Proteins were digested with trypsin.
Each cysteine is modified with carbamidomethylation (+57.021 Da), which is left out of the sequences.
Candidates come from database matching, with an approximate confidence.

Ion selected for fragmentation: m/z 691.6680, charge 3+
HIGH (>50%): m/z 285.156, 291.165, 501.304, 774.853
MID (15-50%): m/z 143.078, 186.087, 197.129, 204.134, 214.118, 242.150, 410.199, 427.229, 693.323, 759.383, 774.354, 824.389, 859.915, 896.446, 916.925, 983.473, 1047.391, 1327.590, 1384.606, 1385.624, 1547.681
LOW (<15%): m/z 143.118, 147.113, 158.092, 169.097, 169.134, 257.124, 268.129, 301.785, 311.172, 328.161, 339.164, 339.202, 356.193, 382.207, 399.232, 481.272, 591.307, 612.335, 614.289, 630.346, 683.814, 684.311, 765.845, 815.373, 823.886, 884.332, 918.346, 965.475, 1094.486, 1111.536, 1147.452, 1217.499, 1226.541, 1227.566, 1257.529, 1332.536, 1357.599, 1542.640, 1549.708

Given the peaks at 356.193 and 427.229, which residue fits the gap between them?
With a residue mass of 71.037, alanine (A) matches the gap of 71.036.

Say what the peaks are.
- 147.113: y1+
- 158.092: internal NA-CO
- 186.087: internal NA
- 204.134: y2+
- 214.118: internal VN
- 242.150: b3+
- 285.156: internal AVN
- 291.165: y3+
- 339.164: b4-NH3+
- 356.193: b4+
- 399.232: a5+
- 410.199: b5-NH3+
- 427.229: b5+
- 501.304: y5+
- 612.335: y6-H2O+
- 630.346: y6+
- 683.814: y13-H2O++
- 684.311: y13-NH3++
- 759.383: y7+
- 765.845: y14-NH3++
- 774.354: y14++
- 815.373: y15-NH3++
- 823.886: y15++
- 896.446: y8+
- 965.475: y9-H2O+
- 983.473: y9+
- 1111.536: y10+
- 1547.681: y14+

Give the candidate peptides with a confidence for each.
AAVNAVYGTN(+0.98)QSHEEPISGK - probable, 95%

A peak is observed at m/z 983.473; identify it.
m/z 983.473 represents y9+, namely the last 9 residues (SHEEPISGK), charge 1+.

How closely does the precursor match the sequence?
From the calculated m/z, 691.6676, an error of +0.5 ppm follows.